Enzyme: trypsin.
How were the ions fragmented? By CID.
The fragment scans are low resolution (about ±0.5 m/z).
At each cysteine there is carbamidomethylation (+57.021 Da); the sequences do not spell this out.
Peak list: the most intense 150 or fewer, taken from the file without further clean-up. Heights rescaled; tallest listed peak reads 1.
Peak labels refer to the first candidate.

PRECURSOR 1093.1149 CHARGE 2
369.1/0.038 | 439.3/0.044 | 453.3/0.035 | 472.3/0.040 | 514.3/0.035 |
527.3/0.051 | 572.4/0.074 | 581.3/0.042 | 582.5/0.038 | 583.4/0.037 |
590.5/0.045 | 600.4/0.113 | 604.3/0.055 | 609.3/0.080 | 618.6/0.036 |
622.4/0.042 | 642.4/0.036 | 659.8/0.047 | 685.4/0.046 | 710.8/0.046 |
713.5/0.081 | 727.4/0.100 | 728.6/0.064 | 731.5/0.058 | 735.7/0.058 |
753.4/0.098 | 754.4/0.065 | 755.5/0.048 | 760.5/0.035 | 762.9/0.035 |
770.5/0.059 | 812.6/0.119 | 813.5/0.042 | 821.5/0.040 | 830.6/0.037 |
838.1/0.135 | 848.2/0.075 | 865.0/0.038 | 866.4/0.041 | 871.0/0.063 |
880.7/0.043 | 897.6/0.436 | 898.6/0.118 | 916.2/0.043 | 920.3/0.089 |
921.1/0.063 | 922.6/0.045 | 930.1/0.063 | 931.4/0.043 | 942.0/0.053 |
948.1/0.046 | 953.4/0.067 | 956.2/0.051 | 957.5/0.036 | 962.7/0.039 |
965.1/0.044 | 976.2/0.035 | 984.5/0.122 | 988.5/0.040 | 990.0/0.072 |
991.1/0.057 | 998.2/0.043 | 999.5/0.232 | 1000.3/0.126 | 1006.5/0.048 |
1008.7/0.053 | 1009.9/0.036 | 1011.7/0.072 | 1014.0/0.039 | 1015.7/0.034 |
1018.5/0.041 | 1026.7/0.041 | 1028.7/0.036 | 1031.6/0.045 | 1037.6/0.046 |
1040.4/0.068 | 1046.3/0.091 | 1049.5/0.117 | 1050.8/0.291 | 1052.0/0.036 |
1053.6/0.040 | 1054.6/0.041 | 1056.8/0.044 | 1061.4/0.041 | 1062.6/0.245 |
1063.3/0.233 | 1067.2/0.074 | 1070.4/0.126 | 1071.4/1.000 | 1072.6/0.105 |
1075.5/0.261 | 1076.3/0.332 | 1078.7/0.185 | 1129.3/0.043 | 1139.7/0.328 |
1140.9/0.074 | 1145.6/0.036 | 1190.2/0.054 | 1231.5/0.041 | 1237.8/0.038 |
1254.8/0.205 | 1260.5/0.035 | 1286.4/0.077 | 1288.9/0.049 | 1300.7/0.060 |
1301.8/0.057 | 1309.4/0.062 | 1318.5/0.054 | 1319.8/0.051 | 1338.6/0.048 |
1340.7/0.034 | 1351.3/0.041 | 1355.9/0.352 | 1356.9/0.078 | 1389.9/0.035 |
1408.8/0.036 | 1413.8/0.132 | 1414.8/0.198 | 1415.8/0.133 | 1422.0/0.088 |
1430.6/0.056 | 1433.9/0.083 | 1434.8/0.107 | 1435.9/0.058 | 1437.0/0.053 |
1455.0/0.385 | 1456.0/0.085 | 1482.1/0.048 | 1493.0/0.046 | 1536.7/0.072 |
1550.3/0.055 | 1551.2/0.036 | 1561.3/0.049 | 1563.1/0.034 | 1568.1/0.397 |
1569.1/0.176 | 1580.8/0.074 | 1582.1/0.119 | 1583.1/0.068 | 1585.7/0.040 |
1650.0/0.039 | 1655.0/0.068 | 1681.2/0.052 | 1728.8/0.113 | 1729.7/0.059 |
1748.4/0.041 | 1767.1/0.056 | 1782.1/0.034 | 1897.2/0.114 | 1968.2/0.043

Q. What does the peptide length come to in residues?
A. 21 residues.

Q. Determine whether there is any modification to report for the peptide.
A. No modification to report.

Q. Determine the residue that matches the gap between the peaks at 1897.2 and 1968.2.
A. Observed difference: 71.0. Matching residue: alanine (A). Residue mass: 71.0.

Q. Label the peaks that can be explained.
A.
897.6  y8
1026.7  y9 +E
1139.7  y10 +L
1254.8  y11 +D
1355.9  y12 +T
1455.0  y13 +V
1568.1  y14 +I
1681.2  y15 +I
1782.1  y16 +T
920.3  y17^2 +G
731.5  b8
830.6  b9 +V
1288.9  b13
1655.0  b16 +PLR
1897.2  b18 +LE
1968.2  b19 +A
514.3  y5-NH3
880.7  y8-NH3
1008.7  y9-H2O
1237.8  y11-NH3
600.4  b7-H2O
713.5  b8-H2O
812.6  b9-H2O
590.5  a7
984.5  b19^2 or y19^2
813.5  b9-H2O isotope
898.6  y8 isotope
1009.9  y9-H2O isotope
1140.9  y10 isotope
1356.9  y12 isotope
1456.0  y13 isotope
1569.1  y14 isotope

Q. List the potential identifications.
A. AFGAGTIIVTDLEPLRLEAAK
Conf.: 99%

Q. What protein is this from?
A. Sorbitol dehydrogenase (gutB, Q06004), residues 194 to 214.

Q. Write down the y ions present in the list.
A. y8, y9, y10, y11, y12, y13, y14, y15, y16 and y17.